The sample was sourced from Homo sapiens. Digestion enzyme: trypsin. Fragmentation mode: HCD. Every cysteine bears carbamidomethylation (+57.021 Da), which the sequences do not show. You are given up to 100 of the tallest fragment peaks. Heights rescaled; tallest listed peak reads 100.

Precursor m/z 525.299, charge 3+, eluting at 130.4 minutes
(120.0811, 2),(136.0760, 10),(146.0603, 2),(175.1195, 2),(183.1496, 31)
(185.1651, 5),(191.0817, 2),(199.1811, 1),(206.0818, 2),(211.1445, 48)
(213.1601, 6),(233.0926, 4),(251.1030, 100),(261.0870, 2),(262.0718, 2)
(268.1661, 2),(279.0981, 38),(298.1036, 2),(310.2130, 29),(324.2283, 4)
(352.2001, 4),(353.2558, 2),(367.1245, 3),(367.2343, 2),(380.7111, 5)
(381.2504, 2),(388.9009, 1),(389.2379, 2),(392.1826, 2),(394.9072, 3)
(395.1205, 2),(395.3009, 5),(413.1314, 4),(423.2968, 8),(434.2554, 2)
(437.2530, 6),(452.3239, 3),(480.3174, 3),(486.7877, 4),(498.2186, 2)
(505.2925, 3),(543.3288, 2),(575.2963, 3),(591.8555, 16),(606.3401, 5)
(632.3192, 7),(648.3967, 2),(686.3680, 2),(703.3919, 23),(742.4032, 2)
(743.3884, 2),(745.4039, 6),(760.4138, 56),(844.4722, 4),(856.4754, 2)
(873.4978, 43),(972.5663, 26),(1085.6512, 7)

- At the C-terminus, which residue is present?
  Lysine [K].

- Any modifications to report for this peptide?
  No, none.

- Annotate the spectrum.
  a2: 251.1030
y7: 760.4138
int(LP): 211.1445
y8: 873.4978
b2: 279.0981
int(LP-CO): 183.1496
int(PLV): 310.2130
y9: 972.5663
y6: 703.3919
y11++: 591.8555
Imm-Y: 136.0760
int(LPLV): 423.2968
y10: 1085.6512
y8++: 437.2530
int(LV): 213.1601
int(LV-CO): 185.1651
y7++: 380.7111
y5: 606.3401
y9++: 486.7877
int(LPL): 324.2283
y6++: 352.2001
y11+++: 394.9072
int(PLVLG): 480.3174
y4: 505.2925
y7-NH3: 743.3884
y8-NH3: 856.4754
y10++: 543.3288
int(VLGP): 367.2343
b3: 392.1826
y12++: 648.3967
int(LGP): 268.1661
y6-NH3: 686.3680
y3: 434.2554
y7-H2O: 742.4032
b2-H2O: 261.0870

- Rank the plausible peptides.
  DYLPLVLGPTAMRK
Estimated confidence: 99%
Other contenders: none